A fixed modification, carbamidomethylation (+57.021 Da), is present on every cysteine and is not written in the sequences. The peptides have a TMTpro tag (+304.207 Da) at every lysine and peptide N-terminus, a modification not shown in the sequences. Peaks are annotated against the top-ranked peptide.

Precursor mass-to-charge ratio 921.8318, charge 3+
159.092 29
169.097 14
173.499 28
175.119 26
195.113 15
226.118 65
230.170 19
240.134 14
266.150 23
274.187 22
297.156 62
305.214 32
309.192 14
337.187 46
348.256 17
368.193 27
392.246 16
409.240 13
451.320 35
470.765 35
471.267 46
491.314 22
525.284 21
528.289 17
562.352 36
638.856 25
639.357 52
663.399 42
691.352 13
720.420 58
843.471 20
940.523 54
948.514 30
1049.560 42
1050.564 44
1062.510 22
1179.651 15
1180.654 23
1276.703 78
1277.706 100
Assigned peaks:
175.119 → y1+ +R
274.187 → y2+ +V
843.471 → y7+
940.523 → y8+ +P
470.765 → y8++
1179.651 → y11+ +PAA
1276.703 → y12+ +P
638.856 → y12++
392.246 → b1+ +S
491.314 → b2+ +V
562.352 → b3+ +A
663.399 → b4+ +T
720.420 → b5+ +G
948.514 → b7+ +PM
1049.560 → b8+ +T
240.134 → internal AAP
266.150 → internal APP
297.156 → internal PQA
337.187 → internal AAPP
368.193 → internal PQAA
305.214 → cleaved tag
1050.564 → b8+ isotope
1277.706 → y12+ isotope
Peptide call: SVATGPMTPQAAAPPAAPPVFPEVR
Chance of being right: 99%
Chemical formula: C119[13C]7H200N30[15N]2O35S; Theoretical neutral mass: 2762.4750 Da; Share of listed intensity explained: 66%; Cleavages seen: 13 of 24; From protein: G protein-regulated inducer of neurite outgrowth 1 (Gprin1, A0A8I6AJM0); Position in protein: 772-796; Organism: Rattus norvegicus; Measured neutral mass: 2762.474 Da; Order not shown by the fragments: P6-M7, P9-A13, P15-A17, P19-E23

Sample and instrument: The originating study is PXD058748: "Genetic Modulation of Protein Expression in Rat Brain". In terms of species, the sample is from Rattus norvegicus. Experimental condition: material: whole brain. Peptides were produced with trypsin as the protease. Data were collected with HCD fragmentation on Orbitrap Fusion.